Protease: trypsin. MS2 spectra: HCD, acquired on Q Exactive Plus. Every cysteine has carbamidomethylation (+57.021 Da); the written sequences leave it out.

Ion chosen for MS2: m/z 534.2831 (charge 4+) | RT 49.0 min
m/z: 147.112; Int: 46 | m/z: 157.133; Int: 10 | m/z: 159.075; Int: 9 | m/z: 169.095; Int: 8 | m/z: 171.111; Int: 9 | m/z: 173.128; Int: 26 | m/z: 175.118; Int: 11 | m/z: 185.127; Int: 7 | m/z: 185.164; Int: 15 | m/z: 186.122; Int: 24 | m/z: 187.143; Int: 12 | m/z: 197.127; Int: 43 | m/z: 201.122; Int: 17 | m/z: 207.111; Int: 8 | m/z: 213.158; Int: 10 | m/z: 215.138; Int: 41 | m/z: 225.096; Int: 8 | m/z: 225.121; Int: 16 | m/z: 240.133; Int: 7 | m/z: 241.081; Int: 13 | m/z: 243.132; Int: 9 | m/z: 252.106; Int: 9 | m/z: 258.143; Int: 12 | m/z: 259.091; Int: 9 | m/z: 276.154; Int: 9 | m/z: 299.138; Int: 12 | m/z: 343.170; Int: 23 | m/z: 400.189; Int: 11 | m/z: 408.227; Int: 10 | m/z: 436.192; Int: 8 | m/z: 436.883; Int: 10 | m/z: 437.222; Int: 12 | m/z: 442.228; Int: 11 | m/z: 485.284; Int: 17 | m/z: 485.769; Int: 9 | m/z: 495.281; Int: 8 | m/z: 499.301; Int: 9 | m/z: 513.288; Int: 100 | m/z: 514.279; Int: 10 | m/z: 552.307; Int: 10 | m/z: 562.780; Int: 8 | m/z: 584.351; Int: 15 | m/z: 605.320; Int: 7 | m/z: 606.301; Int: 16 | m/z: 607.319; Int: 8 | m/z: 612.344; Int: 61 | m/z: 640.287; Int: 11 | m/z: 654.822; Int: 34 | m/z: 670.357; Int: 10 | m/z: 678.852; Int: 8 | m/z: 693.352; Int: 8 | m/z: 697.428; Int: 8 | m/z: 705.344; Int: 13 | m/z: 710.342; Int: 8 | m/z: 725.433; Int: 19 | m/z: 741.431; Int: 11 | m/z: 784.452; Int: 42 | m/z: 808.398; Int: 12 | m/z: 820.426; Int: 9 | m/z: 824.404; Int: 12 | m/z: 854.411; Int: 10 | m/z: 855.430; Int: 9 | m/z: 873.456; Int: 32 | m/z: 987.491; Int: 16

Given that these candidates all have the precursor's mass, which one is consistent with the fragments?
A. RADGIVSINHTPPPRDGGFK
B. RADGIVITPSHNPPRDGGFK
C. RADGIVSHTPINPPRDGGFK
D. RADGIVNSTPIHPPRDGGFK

Best fit: B
In terms of matched b and y ions, the counts are 6 for A, 13 for B, 7 for C and 6 for D.

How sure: 0.99
Assigned peaks: b(6) 612.34, y(1) 147.11, y(12) 2+ 654.82, y(8) 873.46, b(3) 343.17, b(7) 725.43, y(11) 2+ 606.30, y(9) 987.49, a(6) 584.35, y(13) 2+ 705.34, y(8) 2+ 437.22, b(4) 400.19, y(4) 408.23, y(12) 3+ 436.88, b(16)-NH3 2+ 855.43, y(10) 2+ 562.78, a(7) 697.43, int. PSHN 436.19